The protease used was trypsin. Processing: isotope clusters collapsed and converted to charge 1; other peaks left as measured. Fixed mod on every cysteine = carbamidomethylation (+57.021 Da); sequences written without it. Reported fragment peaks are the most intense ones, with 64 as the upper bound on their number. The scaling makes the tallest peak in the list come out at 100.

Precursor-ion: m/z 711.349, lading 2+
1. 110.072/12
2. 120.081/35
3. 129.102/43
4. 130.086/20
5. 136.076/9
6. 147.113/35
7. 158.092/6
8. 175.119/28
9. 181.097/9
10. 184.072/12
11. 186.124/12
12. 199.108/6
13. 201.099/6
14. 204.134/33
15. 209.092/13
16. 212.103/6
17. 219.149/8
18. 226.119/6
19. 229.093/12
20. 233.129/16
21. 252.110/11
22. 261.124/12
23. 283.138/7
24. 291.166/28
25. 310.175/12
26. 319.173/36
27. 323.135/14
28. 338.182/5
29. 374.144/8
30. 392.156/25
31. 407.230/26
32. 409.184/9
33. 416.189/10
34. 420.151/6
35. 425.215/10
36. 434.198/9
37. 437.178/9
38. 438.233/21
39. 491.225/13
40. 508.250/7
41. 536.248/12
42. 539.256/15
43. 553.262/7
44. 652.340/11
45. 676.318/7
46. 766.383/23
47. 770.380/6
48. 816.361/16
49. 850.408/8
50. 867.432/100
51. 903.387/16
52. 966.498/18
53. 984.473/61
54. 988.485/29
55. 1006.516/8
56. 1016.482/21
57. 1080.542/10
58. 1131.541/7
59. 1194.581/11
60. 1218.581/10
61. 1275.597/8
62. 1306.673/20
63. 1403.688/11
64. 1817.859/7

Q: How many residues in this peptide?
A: Peptide length = 14 residues.

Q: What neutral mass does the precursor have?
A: 1420.683 Da = 2 × (m/z − 1.00728).

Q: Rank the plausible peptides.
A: {"DSGRPISGVDFSGK": 0.90}

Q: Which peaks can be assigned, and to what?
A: 120.081 (Imm-F), 129.102 (y1-H2O), 130.086 (y1-NH3), 147.113 (y1), 186.124 (y2-H2O), 204.134 (y2), 291.166 (y3), 416.189 (b4), 438.233 (y4), 553.262 (y5), 770.380 (b8), 984.473 (b10), 1006.516 (y10), 1131.541 (b11), 1218.581 (b12), 1275.597 (b13), 1306.673 (y13)
Probably mixed in: EPNNVTNLNSYR [z=2] - 175.119 (y1), 338.182 (y2), 425.215 (y3), 539.256 (y4), 652.340 (y5), 766.383 (y6), 867.432 (y7), 966.498 (y8), 1080.542 (y9), 1194.581 (y10)